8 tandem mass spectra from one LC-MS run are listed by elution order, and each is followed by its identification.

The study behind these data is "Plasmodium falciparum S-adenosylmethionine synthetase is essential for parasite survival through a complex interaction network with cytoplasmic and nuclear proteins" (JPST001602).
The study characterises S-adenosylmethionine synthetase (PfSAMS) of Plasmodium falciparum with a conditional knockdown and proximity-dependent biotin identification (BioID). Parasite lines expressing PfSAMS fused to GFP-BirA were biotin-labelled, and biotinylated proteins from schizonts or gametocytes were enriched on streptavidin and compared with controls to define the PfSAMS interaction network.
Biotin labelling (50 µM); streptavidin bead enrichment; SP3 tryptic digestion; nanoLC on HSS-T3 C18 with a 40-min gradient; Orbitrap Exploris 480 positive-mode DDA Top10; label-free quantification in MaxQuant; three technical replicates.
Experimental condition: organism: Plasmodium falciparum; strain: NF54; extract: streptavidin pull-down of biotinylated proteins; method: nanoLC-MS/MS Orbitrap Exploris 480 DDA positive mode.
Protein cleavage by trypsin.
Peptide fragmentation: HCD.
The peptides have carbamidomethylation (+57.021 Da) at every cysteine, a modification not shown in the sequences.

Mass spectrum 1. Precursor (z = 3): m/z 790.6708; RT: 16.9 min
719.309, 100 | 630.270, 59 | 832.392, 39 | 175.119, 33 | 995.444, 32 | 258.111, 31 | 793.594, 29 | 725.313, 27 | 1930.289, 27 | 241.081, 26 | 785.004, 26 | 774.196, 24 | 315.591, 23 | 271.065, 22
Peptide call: QEMENNEKEENYINSNNDR (highly likely, 90%)
PTMs: none; Formula: C93H144N30O41S; Calculated mass: 2368.9826 Da; Bonds covered: 5 of 18; Order taken from the database: Q1-E2, M3-N11, N14-D18
Marked peaks: 175.12 is y1 | 241.08 is b2-NH3 | 258.11 is b2 | 719.31 is y6 | 785.00 is precursor-NH3(3+) | 832.39 is y7 | 995.44 is y8

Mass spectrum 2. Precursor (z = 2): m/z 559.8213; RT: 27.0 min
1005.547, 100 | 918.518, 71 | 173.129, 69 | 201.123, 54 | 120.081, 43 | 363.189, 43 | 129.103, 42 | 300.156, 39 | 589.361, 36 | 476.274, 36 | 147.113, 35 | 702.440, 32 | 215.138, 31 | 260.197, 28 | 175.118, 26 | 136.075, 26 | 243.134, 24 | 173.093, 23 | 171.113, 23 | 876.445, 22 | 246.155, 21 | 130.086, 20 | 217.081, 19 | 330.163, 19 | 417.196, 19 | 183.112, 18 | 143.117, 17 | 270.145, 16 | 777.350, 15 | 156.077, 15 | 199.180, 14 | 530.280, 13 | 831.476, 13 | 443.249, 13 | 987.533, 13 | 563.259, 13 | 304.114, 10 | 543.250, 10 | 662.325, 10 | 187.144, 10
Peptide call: ISSEILLSEK (almost certain, 99%)
PTMs: none; Formula: C49H87N11O18; Calculated mass: 1117.6231 Da; Bonds covered: 8 of 9; Order taken from the database: S8-E9
Marked peaks: 129.10 is y1-H2O | 130.09 is y1-NH3 | 147.11 is y1 | 173.13 is a2 | 183.11 is b2-H2O | 201.12 is b2 | 215.14 is internal-EI-CO | 217.08 is internal-SE | 243.13 is internal-EI | 270.15 is b3-H2O | 304.11 is internal-SSE | 330.16 is internal-SEI | 363.19 is y3 | 417.20 is b4 | 443.25 is internal-SEIL | 476.27 is y4 | 530.28 is b5 | 589.36 is y5 | 702.44 is y6 | 831.48 is y7 | 918.52 is y8 | 987.53 is y9-H2O | 1005.55 is y9

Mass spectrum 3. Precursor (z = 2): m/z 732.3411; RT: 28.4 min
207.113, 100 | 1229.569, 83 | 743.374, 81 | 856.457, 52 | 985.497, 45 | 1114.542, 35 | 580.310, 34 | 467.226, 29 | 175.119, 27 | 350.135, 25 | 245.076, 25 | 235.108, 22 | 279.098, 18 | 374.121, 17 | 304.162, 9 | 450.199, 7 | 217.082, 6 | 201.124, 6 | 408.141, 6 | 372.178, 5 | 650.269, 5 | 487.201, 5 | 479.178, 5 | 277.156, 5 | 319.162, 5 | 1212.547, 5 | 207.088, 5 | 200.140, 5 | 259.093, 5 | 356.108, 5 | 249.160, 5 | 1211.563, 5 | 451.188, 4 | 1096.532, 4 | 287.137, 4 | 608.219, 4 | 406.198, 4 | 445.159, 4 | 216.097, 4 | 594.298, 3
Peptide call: AYDEELYIYER (almost certain, 99%)
PTMs: none; Formula: C67H94N14O23; Calculated mass: 1462.6616 Da; Bonds covered: 9 of 10; Order taken from the database: A1-Y2
Marked peaks: 175.12 is y1 | 207.11 is a2 | 217.08 is internal-DE-CO | 235.11 is b2 | 245.08 is internal-DE | 249.16 is internal-LY-CO | 259.09 is internal-EE | 277.16 is internal-LY | 279.10 is internal-YD | 287.14 is y2-NH3 | 304.16 is y2 | 350.14 is b3 | 356.11 is internal-DEE-H2O | 372.18 is internal-EEL | 374.12 is internal-DEE | 406.20 is internal-ELY | 408.14 is internal-YDE | 450.20 is y3-NH3 | 467.23 is y3 | 479.18 is b4 | 487.20 is internal-DEEL | 580.31 is y4 | 608.22 is b5 | 743.37 is y5 | 856.46 is y6 | 985.50 is y7 | 1096.53 is y8-H2O | 1114.54 is y8 | 1211.56 is y9-H2O | 1212.55 is y9-NH3 | 1229.57 is y9

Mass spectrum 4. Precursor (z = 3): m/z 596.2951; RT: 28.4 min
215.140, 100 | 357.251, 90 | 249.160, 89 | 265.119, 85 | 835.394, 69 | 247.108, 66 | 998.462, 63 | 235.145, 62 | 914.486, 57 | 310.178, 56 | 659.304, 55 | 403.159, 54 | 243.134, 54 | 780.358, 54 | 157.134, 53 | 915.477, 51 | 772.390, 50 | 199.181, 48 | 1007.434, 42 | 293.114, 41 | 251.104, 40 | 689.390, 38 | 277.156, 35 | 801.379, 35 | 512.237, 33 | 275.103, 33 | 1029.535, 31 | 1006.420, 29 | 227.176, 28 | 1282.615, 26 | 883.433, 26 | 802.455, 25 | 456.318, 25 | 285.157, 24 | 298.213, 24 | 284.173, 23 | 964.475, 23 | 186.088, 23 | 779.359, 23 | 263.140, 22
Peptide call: LEYVANVYSDVYSHK (highly likely, 90%)
PTMs: none; Formula: C82H119N19O26; Calculated mass: 1785.8574 Da; Bonds covered: 5 of 14; Order taken from the database: L1-E2, Y3-V4, A5-V7, S9-S13, H14-K15
Marked peaks: 215.14 is a2 | 243.13 is b2 | 284.17 is y2 | 285.16 is internal-VAN | 772.39 is b7-NH3 | 835.39 is y7 | 998.46 is y8 | 1282.62 is y11

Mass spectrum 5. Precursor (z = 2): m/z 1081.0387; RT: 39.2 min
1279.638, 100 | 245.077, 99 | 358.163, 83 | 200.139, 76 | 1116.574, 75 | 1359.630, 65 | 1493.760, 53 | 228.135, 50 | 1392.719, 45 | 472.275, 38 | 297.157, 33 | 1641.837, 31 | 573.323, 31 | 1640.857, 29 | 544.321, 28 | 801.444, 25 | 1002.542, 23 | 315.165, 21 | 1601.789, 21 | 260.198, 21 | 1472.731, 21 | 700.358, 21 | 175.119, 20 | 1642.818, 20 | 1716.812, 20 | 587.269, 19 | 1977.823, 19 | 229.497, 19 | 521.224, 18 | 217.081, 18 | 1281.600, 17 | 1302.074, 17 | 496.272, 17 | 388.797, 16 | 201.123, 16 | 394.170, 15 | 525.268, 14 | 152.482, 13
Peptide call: DELYFTLYNSNSGIANALR (almost certain, 99%)
PTMs: none; Formula: C96H145N25O32; Calculated mass: 2160.0487 Da; Bonds covered: 11 of 18; Order taken from the database: D1-E2, S10-N11, S12-I14, A15-L18
Marked peaks: 175.12 is y1 | 217.08 is a2 | 245.08 is b2 | 358.16 is b3 | 521.22 is b4 | 525.27 is internal-LYFT | 544.32 is y5 | 801.44 is y8 | 1002.54 is y10 | 1116.57 is y11 | 1279.64 is y12 | 1392.72 is y13 | 1493.76 is y14 | 1640.86 is y15

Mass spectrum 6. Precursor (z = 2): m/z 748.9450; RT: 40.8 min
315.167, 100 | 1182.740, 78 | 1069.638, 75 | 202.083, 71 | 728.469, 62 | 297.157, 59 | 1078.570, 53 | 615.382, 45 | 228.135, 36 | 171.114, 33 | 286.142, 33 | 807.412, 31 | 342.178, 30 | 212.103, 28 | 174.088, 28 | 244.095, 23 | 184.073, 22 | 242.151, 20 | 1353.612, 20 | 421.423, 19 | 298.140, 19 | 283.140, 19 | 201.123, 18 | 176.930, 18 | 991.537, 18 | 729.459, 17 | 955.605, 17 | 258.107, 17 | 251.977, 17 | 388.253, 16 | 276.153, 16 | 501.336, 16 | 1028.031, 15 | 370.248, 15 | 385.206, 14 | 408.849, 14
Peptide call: NSIINNIINLQLK (almost certain, 99%)
PTMs: none; Formula: C66H117N19O20; Calculated mass: 1495.8722 Da; Bonds covered: 8 of 12; Order taken from the database: N1-S2, N6-I7, Q11-K13
Marked peaks: 174.09 is a2 | 184.07 is b2-H2O | 201.12 is internal-SI | 202.08 is b2 | 228.14 is internal-IN | 242.15 is internal-LQ | 297.16 is b3-H2O | 298.14 is b3-NH3 | 315.17 is b3 | 342.18 is internal-INN | 370.25 is y3-H2O | 388.25 is y3 | 501.34 is y4 | 615.38 is y5 | 728.47 is y6 | 955.61 is y8 | 1069.64 is y9 | 1182.74 is y10
Probable second peptide in the scan: VADALTNAVAHVDDMPNALSALSDLHAHK/4 at m/z 749.88, with 171.11 is b2 | 286.14 is b3 | 807.41 is y7 | 991.54 is y9 | 1078.57 is y10

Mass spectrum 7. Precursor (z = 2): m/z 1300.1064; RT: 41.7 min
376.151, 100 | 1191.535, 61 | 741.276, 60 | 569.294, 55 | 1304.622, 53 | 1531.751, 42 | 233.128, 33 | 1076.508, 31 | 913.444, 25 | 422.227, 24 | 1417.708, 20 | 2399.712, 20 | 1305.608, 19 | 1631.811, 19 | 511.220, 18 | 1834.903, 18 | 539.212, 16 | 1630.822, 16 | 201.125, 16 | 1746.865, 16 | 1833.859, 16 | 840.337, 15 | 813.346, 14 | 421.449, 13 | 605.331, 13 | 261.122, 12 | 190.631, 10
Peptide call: DIPYDYSDVNLIDYNMVFSSTK (highly likely, 90%)
PTMs: none; Formula: C117H171N25O40S; Calculated mass: 2598.1836 Da; Bonds covered: 9 of 21; Order taken from the database: D1-D8, N15-V17, S19-K22
Marked peaks: 201.13 is a2 | 233.13 is internal-PY-CO | 261.12 is internal-PY | 376.15 is internal-PYD | 422.23 is y4 | 539.21 is internal-PYDY | 569.29 is y5 | 741.28 is internal-PYDYSD | 913.44 is y8 | 1076.51 is y9 | 1191.54 is y10 | 1304.62 is y11 | 1417.71 is y12 | 1531.75 is y13 | 1630.82 is y14

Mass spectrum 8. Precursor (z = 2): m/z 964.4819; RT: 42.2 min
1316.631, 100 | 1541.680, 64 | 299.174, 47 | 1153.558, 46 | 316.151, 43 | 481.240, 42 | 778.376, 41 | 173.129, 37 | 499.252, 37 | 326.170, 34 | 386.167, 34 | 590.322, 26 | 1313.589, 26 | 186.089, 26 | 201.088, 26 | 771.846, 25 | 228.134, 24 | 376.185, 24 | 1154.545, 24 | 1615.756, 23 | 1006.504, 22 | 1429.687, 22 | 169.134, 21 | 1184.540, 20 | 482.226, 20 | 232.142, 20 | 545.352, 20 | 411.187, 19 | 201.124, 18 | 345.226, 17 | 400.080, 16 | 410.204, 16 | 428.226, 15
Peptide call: EAINAIYFIDGMTLDNK (almost certain, 99%)
PTMs: none; Formula: C86H134N20O28S; Calculated mass: 1926.9397 Da; Bonds covered: 8 of 16; Order taken from the database: E1-A2, I3-A5, I9-D10, G11-M12, T13-L14, D15-K17
Marked peaks: 186.09 is internal-NA | 201.09 is b2 | 228.13 is internal-IN | 299.17 is internal-AIN | 376.19 is y3 | 410.20 is b4-H2O | 411.19 is b4-NH3 | 481.24 is b5-H2O | 482.23 is b5-NH3 | 499.25 is b5 | 590.32 is y5 | 778.38 is y7 | 1006.50 is y9 | 1153.56 is y10 | 1316.63 is y11 | 1429.69 is y12